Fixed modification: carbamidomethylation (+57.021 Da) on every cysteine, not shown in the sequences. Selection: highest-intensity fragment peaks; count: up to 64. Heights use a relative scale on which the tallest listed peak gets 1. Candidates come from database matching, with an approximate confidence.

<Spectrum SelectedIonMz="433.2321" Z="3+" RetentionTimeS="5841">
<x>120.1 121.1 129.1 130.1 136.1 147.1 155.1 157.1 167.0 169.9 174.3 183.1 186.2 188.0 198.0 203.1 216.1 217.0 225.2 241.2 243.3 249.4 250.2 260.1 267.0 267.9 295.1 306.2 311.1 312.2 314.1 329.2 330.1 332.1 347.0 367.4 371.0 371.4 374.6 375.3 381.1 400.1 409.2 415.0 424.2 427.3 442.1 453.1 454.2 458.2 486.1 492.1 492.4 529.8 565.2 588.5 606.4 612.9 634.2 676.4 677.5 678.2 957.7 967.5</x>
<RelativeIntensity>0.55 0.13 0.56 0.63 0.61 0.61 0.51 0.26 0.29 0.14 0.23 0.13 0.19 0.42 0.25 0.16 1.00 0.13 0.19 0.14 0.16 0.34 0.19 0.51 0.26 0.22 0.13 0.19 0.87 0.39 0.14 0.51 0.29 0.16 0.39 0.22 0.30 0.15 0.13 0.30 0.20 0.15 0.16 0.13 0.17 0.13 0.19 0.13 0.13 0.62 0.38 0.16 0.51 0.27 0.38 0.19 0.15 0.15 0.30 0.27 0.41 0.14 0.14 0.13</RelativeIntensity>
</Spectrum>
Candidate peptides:
  NTLYLQMSSLK, probability 99%
PTMs: none
Calculated monoisotopic mass: 1296.6748 Da
Error: -0.2 ppm
Cleavages seen: 7 of 10
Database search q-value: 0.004
Measured neutral mass: 1296.674 Da
Interpreted peaks: 129.1 is y1-H2O, 136.1 is Imm-Y, 147.1 is y1, 174.3 is y3++, 188.0 is a2, 198.0 is b2-H2O, 216.1 is b2, 260.1 is y2, 329.2 is b3, 347.0 is y3 or y6++, 367.4 is b6++, 427.3 is p-H2O+++, 492.4 is b4, 565.2 is y5

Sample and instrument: Organism of origin: Mus musculus. The digest was prepared with trypsin. Fragment m/z values are accurate only to about 0.5.